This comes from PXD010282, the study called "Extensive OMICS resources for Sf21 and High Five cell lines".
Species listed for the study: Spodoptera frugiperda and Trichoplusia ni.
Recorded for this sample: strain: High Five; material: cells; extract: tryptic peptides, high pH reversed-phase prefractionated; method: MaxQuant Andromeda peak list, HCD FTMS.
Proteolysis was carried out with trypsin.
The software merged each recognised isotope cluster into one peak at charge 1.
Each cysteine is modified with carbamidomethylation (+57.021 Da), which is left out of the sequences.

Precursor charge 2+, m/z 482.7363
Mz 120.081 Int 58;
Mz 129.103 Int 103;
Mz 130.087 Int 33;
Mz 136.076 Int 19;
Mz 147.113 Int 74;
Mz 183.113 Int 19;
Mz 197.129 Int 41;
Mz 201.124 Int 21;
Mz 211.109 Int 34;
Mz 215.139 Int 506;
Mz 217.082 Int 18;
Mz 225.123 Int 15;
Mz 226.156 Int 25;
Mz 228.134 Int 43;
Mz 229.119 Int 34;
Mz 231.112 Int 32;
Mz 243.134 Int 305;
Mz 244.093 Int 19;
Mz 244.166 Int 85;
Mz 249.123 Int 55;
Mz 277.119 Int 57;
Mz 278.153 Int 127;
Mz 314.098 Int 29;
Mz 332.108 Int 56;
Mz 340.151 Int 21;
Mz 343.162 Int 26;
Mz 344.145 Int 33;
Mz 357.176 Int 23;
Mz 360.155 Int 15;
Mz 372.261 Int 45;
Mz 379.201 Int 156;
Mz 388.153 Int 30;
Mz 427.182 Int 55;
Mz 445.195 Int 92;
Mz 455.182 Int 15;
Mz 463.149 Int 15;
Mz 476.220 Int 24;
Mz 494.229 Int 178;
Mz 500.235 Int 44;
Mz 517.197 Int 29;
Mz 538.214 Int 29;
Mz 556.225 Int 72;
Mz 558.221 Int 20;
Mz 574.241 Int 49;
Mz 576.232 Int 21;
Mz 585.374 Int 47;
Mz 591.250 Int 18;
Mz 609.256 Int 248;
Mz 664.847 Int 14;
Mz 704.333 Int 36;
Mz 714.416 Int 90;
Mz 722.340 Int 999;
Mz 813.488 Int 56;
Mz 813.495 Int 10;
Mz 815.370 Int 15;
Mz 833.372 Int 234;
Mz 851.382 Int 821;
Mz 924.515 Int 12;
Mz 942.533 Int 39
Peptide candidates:
#1 IELDDTMK	high, 99%
Matched intensity: 77% | Bonds covered: 7 of 7 | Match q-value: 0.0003 | Precursor neutral mass: 963.458 Da | Residues the ladder does not order: none
Peak annotations: y1-H2O 129.103; y1-NH3 130.087; y1 147.113; int LD-CO 201.124; a2 215.139; int DT 217.082; b2-H2O 225.123; int LD 229.119; b2 243.134; y2 278.153; int DDT-H2O 314.098; int DDT 332.108; int LDD 344.145; y3 379.201; int LDDT 445.195; int DDTM 463.149; y4-H2O 476.220; y4 494.229; y5-H2O 591.250; y5 609.256; y6-H2O 704.333; y6 722.340; y7-H2O 833.372; y7 851.382